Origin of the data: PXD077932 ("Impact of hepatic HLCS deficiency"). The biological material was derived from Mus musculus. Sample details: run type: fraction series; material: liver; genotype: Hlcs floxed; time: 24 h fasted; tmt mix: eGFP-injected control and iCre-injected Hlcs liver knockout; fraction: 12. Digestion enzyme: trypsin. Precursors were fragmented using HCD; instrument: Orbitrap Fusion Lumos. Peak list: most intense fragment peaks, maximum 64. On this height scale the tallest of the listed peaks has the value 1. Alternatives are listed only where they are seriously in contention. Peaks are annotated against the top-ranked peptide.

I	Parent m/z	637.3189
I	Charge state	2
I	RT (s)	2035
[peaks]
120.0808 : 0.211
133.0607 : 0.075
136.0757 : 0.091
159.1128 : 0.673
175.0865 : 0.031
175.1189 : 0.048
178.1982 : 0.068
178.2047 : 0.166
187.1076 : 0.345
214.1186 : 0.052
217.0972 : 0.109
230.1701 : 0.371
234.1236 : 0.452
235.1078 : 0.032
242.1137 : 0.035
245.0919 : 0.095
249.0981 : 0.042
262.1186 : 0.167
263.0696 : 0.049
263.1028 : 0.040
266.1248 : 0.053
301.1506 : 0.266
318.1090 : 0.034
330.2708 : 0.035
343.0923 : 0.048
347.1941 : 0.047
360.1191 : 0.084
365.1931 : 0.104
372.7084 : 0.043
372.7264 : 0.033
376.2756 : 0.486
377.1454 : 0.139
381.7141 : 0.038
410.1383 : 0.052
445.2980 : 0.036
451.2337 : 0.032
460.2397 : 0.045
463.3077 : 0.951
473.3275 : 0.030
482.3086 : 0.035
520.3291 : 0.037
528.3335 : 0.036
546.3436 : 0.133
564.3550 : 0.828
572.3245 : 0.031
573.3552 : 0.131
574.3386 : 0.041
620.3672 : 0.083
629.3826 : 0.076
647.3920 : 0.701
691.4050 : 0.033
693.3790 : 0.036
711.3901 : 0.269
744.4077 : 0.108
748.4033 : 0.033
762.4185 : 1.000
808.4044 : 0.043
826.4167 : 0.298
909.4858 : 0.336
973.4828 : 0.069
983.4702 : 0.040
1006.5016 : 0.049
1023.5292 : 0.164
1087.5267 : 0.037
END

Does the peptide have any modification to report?
Yes, the peptide is modified: oxidation on M6 and a TMT 6/10/11-plex tag on K9.

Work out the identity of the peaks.
762.42 (y5-64) | 463.31 (y2) | 564.36 (y3) | 647.39 (y4-64) | 159.11 (a2) | 376.28 (y1) | 234.12 (internal NF-28) | 230.17 (intact tag) | 187.11 (b2) | 909.49 (y6-64) | 826.42 (y5) | 711.39 (y4) | 301.15 (b3) | 120.08 (imm F) | 262.12 (internal NF) | 1023.53 (y7-64) | 377.15 (internal NFD) | 546.34 (y3-18) | 973.48 (y6) | 214.12 (internal VN) | 410.14 (internal FDM[Oxidation]) | 263.07 (internal DM[Oxidation]) | 347.19 (y4-18^2) | 808.40 (y5-18) | 263.10 (internal FD) | 1087.53 (y7) | 445.30 (y2-18) | 693.38 (y4-18) | 235.11 (internal FD-28)

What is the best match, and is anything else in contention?
SVNFDM[Oxidation]TSK[TMT6plex], 99%